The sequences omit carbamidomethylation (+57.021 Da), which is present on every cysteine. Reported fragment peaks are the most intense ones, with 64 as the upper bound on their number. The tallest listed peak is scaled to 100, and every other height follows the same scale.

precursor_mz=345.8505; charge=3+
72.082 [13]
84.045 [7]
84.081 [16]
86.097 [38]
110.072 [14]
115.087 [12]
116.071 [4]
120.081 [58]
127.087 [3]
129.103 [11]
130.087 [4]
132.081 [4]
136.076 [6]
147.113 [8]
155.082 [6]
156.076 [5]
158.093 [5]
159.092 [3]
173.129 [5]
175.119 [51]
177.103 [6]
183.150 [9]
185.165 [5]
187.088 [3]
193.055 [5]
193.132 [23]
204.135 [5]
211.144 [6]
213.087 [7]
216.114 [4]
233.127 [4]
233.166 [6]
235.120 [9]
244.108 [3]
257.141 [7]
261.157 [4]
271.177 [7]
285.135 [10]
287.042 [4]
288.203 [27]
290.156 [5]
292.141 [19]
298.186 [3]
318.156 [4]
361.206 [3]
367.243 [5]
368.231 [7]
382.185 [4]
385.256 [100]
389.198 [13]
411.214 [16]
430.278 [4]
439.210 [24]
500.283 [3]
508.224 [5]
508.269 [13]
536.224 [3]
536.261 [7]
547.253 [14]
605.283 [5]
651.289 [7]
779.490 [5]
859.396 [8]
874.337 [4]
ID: GPHFPDPLR
Estimated confidence: confident, 99%
Share of listed intensity explained: 69%; Cleavages seen: 7 of 8; Source protein: Uroporphyrinogen decarboxylase (SMACR_04821, A0A8S8ZYJ6); Position in protein: 130-138; Residues the ladder does not order: G1-P2
Marked peaks:
72.082 [13] unknown
84.045 [7] unknown
84.081 [16] unknown
86.097 [38] immonium L/I
110.072 [14] immonium H
115.087 [12] unknown
116.071 [4] unknown
120.081 [58] immonium F
127.087 [3] a2
129.103 [11] unknown
130.087 [4] unknown
132.081 [4] unknown
136.076 [6] unknown
147.113 [8] unknown
155.082 [6] b2
156.076 [5] unknown
158.093 [5] y1-NH3
159.092 [3] unknown
173.129 [5] unknown
175.119 [51] y1
177.103 [6] unknown
183.150 [9] internal PL-CO
185.165 [5] unknown
187.088 [3] unknown
193.055 [5] unknown
193.132 [23] y3++
204.135 [5] unknown
211.144 [6] internal PL
213.087 [7] internal PD
216.114 [4] unknown
233.127 [4] unknown
233.166 [6] unknown
235.120 [9] internal PH
244.108 [3] unknown
257.141 [7] internal HF-CO
261.157 [4] unknown
271.177 [7] y2-NH3
285.135 [10] internal HF
287.042 [4] unknown
288.203 [27] y2
290.156 [5] unknown
292.141 [19] b3
298.186 [3] unknown
318.156 [4] unknown
361.206 [3] unknown
367.243 [5] y3-H2O
368.231 [7] y3-NH3
382.185 [4] internal PHF
385.256 [100] y3
389.198 [13] unknown
411.214 [16] a4
430.278 [4] unknown
439.210 [24] b4
500.283 [3] y4
508.224 [5] unknown
508.269 [13] a5
536.224 [3] unknown
536.261 [7] b5
547.253 [14] unknown
605.283 [5] unknown
651.289 [7] b6
779.490 [5] unknown
859.396 [8] unknown
874.337 [4] unknown

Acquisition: Taxon: Sordaria macrospora. Experimental condition: material: mycelium; medium: Sordaria Westergaard's medium with 50 nM biotin and 40 mg/L arginine; time: 4 days growth; treatment: biotin boost 10 µM, 30 min; extract: biotin affinity purification (Strep-Tactin). The enzyme used for digestion was trypsin. Tandem mass spectra were obtained on Q Exactive HF. Where isotope peaks gave a fragment's charge, it was converted to its singly charged m/z.